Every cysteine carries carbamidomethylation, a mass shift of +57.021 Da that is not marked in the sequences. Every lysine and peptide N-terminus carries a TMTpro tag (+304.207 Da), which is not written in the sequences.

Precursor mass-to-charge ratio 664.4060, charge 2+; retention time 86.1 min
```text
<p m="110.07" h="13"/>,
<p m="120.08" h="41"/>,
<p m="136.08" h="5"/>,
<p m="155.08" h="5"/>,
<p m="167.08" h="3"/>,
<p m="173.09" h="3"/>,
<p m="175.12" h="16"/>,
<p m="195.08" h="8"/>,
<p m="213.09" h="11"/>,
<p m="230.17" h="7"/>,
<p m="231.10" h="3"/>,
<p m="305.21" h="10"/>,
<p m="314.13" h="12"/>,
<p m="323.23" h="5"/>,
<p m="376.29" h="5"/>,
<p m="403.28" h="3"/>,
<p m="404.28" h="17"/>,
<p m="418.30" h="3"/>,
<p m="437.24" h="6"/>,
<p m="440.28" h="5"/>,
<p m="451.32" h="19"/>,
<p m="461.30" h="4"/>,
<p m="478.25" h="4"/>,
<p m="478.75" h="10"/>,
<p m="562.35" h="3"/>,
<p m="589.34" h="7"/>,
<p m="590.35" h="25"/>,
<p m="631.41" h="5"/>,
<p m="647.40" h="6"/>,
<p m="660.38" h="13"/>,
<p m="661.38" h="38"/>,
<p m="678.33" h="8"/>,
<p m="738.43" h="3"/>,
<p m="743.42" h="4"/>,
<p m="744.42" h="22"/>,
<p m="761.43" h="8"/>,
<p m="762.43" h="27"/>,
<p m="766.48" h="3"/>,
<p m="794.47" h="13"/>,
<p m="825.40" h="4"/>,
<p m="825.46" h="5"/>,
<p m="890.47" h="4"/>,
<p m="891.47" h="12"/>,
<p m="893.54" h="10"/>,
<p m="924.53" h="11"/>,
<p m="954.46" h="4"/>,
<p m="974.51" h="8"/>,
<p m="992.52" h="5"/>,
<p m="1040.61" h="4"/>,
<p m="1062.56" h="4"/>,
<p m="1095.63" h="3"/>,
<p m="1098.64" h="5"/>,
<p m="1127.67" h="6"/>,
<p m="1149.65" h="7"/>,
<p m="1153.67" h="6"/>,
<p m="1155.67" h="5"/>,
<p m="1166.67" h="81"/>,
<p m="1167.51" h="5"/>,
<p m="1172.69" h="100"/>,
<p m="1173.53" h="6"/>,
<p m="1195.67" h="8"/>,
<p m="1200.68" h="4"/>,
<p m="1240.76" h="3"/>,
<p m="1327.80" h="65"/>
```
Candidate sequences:
* VVSGFVFLR	99%
Modified residues: only the fixed ones | Elemental formula: C58[13C]7H103N13[15N]2O14 | Theoretical neutral mass: 1326.7984 Da | Intensity explained: 27% | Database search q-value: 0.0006 | Protein's organism: Rattus norvegicus | Observed mass: 1326.797 Da | Order not fixed by the main ion series: none
Peak identities:
imm F: 120.08
y(1): 175.12
whole tag: 305.21
a(1): 376.29
b(1): 404.28
b(4): 647.40
y(6): 738.43
a(5): 766.48
b(5): 794.47
y(7): 825.46
b(6): 893.54
y(8): 924.53
b(7): 1040.61
p: 1327.80

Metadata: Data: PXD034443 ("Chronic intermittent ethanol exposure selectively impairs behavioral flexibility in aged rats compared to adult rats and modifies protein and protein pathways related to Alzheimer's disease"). Sample source (organism): Rattus norvegicus. Conditions of this sample: material: hippocampus; time: young adult (8 weeks old at start); tmt mix: ethanol gavage and water gavage rats; fraction: 24. Peptides were generated by digestion with trypsin. Instrument for these spectra: Q Exactive HF.